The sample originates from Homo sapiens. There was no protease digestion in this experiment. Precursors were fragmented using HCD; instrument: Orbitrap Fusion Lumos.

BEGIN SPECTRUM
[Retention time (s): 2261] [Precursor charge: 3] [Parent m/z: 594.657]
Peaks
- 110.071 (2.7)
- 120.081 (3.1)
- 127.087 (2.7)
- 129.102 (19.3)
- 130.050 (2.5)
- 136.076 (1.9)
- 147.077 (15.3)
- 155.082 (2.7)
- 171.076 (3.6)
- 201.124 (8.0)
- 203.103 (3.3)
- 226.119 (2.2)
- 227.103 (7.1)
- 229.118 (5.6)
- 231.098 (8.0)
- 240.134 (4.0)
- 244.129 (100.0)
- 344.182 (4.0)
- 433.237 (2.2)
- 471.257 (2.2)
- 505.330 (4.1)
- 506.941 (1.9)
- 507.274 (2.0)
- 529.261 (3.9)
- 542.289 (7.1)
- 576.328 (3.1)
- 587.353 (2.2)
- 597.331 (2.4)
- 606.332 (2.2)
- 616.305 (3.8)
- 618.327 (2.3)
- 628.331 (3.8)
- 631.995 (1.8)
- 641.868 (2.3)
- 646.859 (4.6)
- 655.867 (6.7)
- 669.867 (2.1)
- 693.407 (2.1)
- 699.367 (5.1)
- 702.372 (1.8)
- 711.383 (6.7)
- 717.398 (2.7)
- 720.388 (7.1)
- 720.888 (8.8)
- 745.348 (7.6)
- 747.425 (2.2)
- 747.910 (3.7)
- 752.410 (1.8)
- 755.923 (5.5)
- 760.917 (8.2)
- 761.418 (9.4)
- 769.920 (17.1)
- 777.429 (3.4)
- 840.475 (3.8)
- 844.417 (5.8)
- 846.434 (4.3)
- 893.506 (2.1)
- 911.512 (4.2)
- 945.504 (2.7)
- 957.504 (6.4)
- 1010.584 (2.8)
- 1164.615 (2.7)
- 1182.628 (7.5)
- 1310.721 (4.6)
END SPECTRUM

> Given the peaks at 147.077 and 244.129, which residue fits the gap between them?
The two peaks differ by 97.052; this matches proline (P), residue mass 97.053.

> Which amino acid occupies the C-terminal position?
Residue: glutamine (Q).

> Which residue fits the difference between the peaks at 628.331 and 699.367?
gap=71.036; residue=alanine (A); residue mass=71.037

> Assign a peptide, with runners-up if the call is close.
VEKGDVAFVKHQTVPQ 0.98

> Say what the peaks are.
y1 147.077 | y2 244.129 | y14++ 777.429 | b2 229.118 | b5 529.261 | b6 628.331 | b7 699.367 | b8 846.434 | b9 945.504 | b12++ 669.867 | b13++ 720.388 | b14++ 769.920 | y1-NH3 130.050 | y2-H2O 226.119 | y2-NH3 227.103 | b13-H2O++ 711.383 | b14-H2O++ 760.917 | a2 201.124 | imm(H) 110.071 | imm(F) 120.081 | b13++ M+1 720.888 | b14-H2O++ M+1 761.418